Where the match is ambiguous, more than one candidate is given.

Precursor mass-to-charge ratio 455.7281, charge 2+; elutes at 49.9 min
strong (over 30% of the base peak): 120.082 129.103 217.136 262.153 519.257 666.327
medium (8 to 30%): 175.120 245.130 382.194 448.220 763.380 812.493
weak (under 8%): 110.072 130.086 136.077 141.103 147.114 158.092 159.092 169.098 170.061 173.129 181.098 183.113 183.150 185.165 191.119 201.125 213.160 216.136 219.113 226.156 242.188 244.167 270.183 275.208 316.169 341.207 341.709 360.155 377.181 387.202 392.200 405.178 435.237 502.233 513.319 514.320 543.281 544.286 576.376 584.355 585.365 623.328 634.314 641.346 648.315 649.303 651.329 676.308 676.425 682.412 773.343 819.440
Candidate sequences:
1. FPFAAN(deam)SR (confidence 0.99)
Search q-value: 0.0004
Protein: Dihydrolipoyl dehydrogenase, mitochondrial (DLD, P09622)
Taxon: Homo sapiens
Observed mass: 909.442 Da
Annotation:
mz,ion
666.327,y6
262.153,y2
519.257,y5
217.136,a2
120.082,immonium F
245.130,b2
382.194,y7^2
763.380,y7
448.220,y4
175.120,y1
316.169,int PFA
502.233,y5-NH3
377.181,y3
219.113,int FA
649.303,b6
191.119,int FA-CO
158.092,y1-NH3
405.178,int FAAN(deam)
392.200,b3
360.155,y3-NH3
648.315,y6-H2O

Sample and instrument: Taxonomy: Homo sapiens. Conditions of this sample: strain: RKO; material: cell lysate; health: colorectal cancer; treatment: glyceraldehyde 3-phosphate. Proteolytic enzyme: trypsin. Precursors were fragmented using HCD; instrument: Orbitrap Fusion Lumos.